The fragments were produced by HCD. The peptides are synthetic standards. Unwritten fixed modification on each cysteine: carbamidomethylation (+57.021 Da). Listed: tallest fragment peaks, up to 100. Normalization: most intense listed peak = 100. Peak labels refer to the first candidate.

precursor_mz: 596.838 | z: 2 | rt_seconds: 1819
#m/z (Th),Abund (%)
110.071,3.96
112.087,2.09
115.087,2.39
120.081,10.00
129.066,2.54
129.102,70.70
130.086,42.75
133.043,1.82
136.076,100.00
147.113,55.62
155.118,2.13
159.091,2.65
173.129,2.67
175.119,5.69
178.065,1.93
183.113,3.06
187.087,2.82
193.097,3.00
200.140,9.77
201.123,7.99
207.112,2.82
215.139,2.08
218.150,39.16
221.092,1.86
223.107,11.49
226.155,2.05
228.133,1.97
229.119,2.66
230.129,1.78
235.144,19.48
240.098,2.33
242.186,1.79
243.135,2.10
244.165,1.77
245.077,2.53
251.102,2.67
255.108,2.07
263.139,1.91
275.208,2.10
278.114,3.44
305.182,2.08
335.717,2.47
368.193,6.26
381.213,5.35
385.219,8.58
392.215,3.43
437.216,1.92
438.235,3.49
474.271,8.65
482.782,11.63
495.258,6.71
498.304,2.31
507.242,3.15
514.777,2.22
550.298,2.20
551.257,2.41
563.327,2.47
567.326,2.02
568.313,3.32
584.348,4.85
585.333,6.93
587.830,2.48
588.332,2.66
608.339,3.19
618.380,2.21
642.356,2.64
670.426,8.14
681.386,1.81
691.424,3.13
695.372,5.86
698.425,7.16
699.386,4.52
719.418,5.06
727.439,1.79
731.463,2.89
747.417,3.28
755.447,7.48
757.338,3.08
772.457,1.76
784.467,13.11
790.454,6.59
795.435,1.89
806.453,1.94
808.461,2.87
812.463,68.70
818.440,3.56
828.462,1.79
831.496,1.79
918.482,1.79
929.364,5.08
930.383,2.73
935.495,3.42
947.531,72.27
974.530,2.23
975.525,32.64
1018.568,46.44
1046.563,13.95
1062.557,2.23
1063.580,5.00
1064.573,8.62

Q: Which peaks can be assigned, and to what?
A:
y1: 147.113
y2: 218.150
y3: 381.213
y4: 438.235
y5: 495.258
y6: 608.339
y7: 695.372
y8: 808.461
y9²⁺: 482.782
b2: 229.119
b3: 385.219
b4: 498.304
b5: 585.333
b6: 698.425
b7: 755.447
b8: 812.463
b9: 975.525
b10: 1046.563
y1-H2O: 129.102
y1-NH3: 130.086
y2-H2O: 200.140
y9-NH3: 947.531
y9-NH3²⁺: 474.271
y10-NH3: 1062.557
b3-NH3: 368.193
b5-H2O: 567.326
b5-NH3: 568.313
b8-NH3: 795.435
b10-H2O²⁺: 514.777
a2: 201.123
a6: 670.426
a8: 784.467
a10: 1018.568
p-H2O²⁺: 587.830
int GY-CO: 193.097
int GY: 221.092
int LGG: 228.133
int GGY: 278.114
R-NH3 immonium: 112.087
Y immonium: 136.076
p-H2O²⁺+i: 588.332

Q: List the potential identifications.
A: LDRLSLGGYAK
Match probability: 99%